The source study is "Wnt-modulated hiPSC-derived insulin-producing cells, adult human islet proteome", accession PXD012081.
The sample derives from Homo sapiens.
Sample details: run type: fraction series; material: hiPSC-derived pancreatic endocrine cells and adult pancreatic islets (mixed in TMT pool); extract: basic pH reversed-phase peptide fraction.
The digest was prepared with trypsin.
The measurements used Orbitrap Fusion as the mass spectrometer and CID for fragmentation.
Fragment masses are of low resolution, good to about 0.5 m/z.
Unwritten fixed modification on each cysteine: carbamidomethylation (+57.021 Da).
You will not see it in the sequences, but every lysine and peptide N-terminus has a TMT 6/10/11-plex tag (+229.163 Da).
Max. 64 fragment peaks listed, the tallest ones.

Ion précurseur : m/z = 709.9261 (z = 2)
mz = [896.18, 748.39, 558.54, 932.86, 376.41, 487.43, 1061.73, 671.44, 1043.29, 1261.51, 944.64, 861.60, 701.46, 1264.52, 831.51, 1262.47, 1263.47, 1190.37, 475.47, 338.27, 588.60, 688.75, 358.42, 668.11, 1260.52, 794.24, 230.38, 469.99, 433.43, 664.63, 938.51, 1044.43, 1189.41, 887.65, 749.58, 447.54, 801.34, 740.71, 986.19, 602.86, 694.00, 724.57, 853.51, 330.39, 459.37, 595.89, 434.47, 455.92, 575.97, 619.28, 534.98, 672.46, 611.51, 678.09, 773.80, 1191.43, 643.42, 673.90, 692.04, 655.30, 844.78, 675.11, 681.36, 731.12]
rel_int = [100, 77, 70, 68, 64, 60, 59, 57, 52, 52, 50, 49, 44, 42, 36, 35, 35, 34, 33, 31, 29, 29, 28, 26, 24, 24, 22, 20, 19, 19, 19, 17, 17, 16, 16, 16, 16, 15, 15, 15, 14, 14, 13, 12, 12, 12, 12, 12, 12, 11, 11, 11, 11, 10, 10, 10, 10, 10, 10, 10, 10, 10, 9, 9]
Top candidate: QEAICLVK [very strong, 99%]
Modified residues: only the fixed ones
Chemical formula: C57[13C]8H113N13[15N]2O17S
Monoisotopic mass: 1417.8369 Da
Explained intensity: 43%
Precursor neutral mass: 1417.838 Da
Order not shown by the fragments: none
Interpreted peaks: 376.41 y1 +K; 475.47 y2 +V; 588.60 y3 +L; 748.39 y4 +C; 861.60 y5 +I; 932.86 y6 +A; 1061.73 y7 +E; 487.43 b2 +QE; 558.54 b3 +A; 671.44 b4 +I; 831.51 b5 +C; 944.64 b6 +L; 330.39 a1; 459.37 a2; 358.42 b1 or y1-18; 672.46 b4 M+1; 749.58 y4 M+1